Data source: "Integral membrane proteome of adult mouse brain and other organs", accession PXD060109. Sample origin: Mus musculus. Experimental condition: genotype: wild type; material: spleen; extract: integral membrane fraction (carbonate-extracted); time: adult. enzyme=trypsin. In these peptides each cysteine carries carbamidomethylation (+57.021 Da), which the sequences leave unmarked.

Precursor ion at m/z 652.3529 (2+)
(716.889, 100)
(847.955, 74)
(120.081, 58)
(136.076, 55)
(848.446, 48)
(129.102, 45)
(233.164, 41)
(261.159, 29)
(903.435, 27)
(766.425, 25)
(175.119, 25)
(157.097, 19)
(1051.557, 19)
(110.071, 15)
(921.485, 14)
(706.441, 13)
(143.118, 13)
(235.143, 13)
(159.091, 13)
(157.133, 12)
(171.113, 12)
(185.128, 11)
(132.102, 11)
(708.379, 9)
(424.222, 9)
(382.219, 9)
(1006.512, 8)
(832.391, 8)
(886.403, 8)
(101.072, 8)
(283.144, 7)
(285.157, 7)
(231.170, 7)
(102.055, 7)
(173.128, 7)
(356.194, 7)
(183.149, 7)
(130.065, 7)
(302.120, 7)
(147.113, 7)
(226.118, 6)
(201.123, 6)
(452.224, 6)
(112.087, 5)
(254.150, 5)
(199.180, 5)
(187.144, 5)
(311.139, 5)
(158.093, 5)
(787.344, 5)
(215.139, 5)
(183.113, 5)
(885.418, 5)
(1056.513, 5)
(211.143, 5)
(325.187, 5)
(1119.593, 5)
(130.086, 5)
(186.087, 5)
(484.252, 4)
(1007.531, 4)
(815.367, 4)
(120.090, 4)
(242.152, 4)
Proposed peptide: VANAQSFNAIGVL
Match probability: 0.95
Elemental formula: C58H94N16O18; Calculated mass: 1302.6932 Da; Mass error: -1.5 ppm; Share of listed intensity explained: 20%; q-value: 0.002; Residues whose order the peaks leave open: V1-A2, S6-N8, I10-G11
Annotation:
(716.889, 100) ?
(847.955, 74) ?
(120.081, 58) F immonium
(136.076, 55) ?
(848.446, 48) ?
(129.102, 45) ?
(233.164, 41) ?
(261.159, 29) ?
(903.435, 27) b9
(766.425, 25) ?
(175.119, 25) ?
(157.097, 19) ?
(1051.557, 19) ?
(110.071, 15) ?
(921.485, 14) ?
(706.441, 13) ?
(143.118, 13) a2
(235.143, 13) ?
(159.091, 13) ?
(157.133, 12) ?
(171.113, 12) b2
(185.128, 11) ?
(132.102, 11) y1
(708.379, 9) ?
(424.222, 9) ?
(382.219, 9) ?
(1006.512, 8) ?
(832.391, 8) b8
(886.403, 8) b9-NH3
(101.072, 8) Q immonium
(283.144, 7) ?
(285.157, 7) b3
(231.170, 7) y2
(102.055, 7) ?
(173.128, 7) ?
(356.194, 7) b4
(183.149, 7) ?
(130.065, 7) ?
(302.120, 7) ?
(147.113, 7) ?
(226.118, 6) ?
(201.123, 6) ?
(452.224, 6) ?
(112.087, 5) ?
(254.150, 5) ?
(199.180, 5) ?
(187.144, 5) ?
(311.139, 5) ?
(158.093, 5) ?
(787.344, 5) ?
(215.139, 5) ?
(183.113, 5) ?
(885.418, 5) b9-H2O
(1056.513, 5) b11-NH3
(211.143, 5) ?
(325.187, 5) ?
(1119.593, 5) ?
(130.086, 5) ?
(186.087, 5) ?
(484.252, 4) b5
(1007.531, 4) ?
(815.367, 4) b8-NH3
(120.090, 4) ?
(242.152, 4) ?